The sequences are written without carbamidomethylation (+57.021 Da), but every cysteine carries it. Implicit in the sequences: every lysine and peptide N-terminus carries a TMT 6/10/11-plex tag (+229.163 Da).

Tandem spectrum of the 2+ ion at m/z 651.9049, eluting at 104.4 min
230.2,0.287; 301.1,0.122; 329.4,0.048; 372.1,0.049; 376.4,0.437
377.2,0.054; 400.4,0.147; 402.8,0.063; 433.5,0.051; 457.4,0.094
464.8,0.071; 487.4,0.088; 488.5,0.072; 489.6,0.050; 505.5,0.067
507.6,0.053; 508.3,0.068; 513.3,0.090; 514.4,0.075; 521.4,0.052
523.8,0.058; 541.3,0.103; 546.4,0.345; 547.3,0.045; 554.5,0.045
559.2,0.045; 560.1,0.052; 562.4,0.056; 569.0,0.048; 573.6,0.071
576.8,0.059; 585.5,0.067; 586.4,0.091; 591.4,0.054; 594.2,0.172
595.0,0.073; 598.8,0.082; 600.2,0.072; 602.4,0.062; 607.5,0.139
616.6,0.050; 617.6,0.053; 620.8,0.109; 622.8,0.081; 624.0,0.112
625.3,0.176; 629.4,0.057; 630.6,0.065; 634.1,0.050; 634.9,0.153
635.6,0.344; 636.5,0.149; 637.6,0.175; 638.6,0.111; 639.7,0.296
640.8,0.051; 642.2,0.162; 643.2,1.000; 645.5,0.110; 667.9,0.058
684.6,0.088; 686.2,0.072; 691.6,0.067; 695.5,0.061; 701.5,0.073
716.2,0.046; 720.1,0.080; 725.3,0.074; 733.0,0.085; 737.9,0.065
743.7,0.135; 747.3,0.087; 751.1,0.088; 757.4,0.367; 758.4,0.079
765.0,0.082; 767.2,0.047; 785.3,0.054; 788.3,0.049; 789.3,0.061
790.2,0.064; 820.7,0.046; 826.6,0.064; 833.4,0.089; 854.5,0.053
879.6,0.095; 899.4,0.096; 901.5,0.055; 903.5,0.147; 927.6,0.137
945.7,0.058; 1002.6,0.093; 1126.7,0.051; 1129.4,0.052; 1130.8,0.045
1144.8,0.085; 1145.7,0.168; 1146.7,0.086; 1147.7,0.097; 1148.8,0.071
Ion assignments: 376.4 y1 | 546.4 y3 | 903.5 y6 | 1002.6 y7 | 301.1 b1 | 400.4 b2 | 513.3 b3 | 757.4 b5 | 927.6 b7 | 643.2 p-H2O++ | 377.2 y1 isotope | 547.3 y3 isotope | 758.4 b5 isotope
ID: AVLEDGLK
ID confidence: 98%
Other contenders: n/a
Modifications: only the fixed ones; Elemental formula: C53[13C]8H105N11[15N]2O17; Precursor error: -0.6 ppm; Bond coverage: 5 of 7; Protein match: AP-4 complex accessory subunit RUSC2 (RUSC2, Q8N2Y8); Species: Homo sapiens

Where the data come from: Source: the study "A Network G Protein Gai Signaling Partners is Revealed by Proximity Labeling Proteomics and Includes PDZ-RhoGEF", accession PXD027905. Sample organism: Homo sapiens. Cleavage enzyme: trypsin. Fragmentation: CID; instrument: Orbitrap Fusion. Fragment tolerance: 0.5 m/z.